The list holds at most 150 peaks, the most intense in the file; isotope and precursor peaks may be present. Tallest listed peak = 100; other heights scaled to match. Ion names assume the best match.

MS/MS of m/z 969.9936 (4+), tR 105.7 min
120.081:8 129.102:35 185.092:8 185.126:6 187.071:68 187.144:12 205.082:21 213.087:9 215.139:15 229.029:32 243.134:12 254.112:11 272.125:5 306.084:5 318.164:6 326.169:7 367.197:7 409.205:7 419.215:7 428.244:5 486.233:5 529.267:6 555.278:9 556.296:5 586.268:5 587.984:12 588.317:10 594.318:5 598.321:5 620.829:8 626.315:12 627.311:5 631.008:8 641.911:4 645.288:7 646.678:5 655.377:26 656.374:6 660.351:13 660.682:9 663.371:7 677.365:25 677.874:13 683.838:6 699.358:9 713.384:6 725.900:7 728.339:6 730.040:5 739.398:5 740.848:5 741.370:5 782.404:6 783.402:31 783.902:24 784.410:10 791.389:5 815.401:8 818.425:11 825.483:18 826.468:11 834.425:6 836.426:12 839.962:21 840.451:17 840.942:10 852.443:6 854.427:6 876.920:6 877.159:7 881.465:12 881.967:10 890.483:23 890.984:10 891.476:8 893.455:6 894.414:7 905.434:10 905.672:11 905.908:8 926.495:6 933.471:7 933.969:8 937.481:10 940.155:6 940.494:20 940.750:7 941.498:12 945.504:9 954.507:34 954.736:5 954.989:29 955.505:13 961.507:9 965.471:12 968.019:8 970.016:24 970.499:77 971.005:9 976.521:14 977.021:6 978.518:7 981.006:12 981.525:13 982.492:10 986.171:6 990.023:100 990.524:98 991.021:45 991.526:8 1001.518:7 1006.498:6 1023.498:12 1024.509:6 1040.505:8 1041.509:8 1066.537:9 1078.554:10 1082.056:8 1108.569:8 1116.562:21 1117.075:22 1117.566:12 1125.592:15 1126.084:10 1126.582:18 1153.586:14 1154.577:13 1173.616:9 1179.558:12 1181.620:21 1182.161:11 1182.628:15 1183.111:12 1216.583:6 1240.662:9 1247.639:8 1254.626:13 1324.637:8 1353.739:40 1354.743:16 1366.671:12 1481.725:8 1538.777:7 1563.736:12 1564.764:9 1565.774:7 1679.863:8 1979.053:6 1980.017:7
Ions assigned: y2 (205.08); y3 (318.16); y4 (419.22); y7 (783.40); y9 (1040.51); y10 (1153.59); y11 (1254.63); b4 (428.24); b6 (655.38); b8 (825.48); b9 (940.49); b12 (1240.66); b12²⁺ (620.83); b13 (1353.74); b13²⁺ (677.37); b14²⁺ (725.90); b16²⁺ (839.96); b17²⁺ (890.48); b18²⁺ (954.51); b19 (1979.05); b19²⁺ (990.02); b19³⁺ (660.35); b21²⁺ (1082.06); b22²⁺ (1125.59); b24²⁺ (1247.64); y2-H2O (187.07); y8-H2O (893.46); y12-NH3 (1366.67); y12-NH3²⁺ (683.84); b17-H2O²⁺ (881.47); b18-H2O²⁺ (945.50); b19-H2O²⁺ (981.01); b19-NH3²⁺ (981.53); b22-H2O²⁺ (1116.56); b23-NH3²⁺ (1173.62); b29-H2O²⁺ (1538.78); PS internal (185.09); LT-CO internal (187.14); PD internal (213.09); LT internal (215.14); LE internal (243.13); PSS-H2O internal (254.11); PSS internal (272.13); DIP internal (326.17); PDLTQ internal (555.28); PDLTQA internal (626.32); PSSLME internal (645.29); b19³⁺ iso1 (660.68); y7 iso1 (784.41); b17-H2O²⁺ iso1 (881.97); b17²⁺ iso1 (890.98); b9 iso1 (941.50); b19²⁺ iso1 (990.52); b19²⁺ iso2 (991.02); b19²⁺ iso3 (991.53); y9 iso1 (1041.51); b22²⁺ iso1 (1126.08); b22²⁺ iso2 (1126.58); b13 iso1 (1354.74)
Shortlist: {"KVAEQVGIDKGDIPDLTQAPSSLMETLEQHLNTLEG": "99%"}
Calculated monoisotopic mass: 3875.9463 Da
Error: -0.2 ppm
Intensity explained: 52%
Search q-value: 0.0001
Protein: Clathrin coat assembly protein AP180 (SNAP91, O60641)
Residues: 252-287
Taxon: Homo sapiens

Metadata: This sample is of Homo sapiens origin. Enzyme: Lys-N. Instrument used: Orbitrap Eclipse. Fragmentation used: HCD.